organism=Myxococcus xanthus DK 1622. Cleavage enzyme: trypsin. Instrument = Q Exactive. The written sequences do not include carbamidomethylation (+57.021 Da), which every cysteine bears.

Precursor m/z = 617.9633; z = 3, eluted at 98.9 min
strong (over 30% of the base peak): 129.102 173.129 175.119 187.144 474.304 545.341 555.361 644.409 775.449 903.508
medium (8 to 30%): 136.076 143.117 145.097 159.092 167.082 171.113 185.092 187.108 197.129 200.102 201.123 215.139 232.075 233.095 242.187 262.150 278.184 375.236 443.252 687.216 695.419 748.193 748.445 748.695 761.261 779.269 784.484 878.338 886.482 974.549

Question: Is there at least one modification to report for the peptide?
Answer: Nope.

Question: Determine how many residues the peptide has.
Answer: Length: 17 residues.

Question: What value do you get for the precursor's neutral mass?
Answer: In daltons, 1850.868, from (m/z − 1.00728) × 3.

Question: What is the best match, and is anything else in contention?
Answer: EMACATDVAQMVAVLSR (0.99)

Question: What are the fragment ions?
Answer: 143.117 (VA-CO internal), 171.113 (VA internal), 173.129 (LS-CO internal), 175.119 (y(1)), 200.102 (AQ internal), 201.123 (LS internal), 232.075 (AC internal), 233.095 (a(2)), 262.150 (y(2)), 375.236 (y(3)), 443.252 (y(8)-H2O²⁺), 474.304 (y(4)), 545.341 (y(5)), 644.409 (y(6)), 761.261 (b(7)-H2O), 775.449 (y(7)), 779.269 (b(7)), 878.338 (b(8)), 886.482 (y(8)-NH3), 903.508 (y(8)), 974.549 (y(9))

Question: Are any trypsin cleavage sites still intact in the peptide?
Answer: Zero.

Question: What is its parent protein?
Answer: M18 family aminopeptidase (MXAN_2382, Q1D9S1), residues 430 to 446.

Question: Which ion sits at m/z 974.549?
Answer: Assignment for m/z 974.549: y(9), i.e. the last 9 residues (AQMVAVLSR), charge 1+.

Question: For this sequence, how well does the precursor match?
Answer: The m/z calculates to 617.9636, so the error is -0.4 ppm.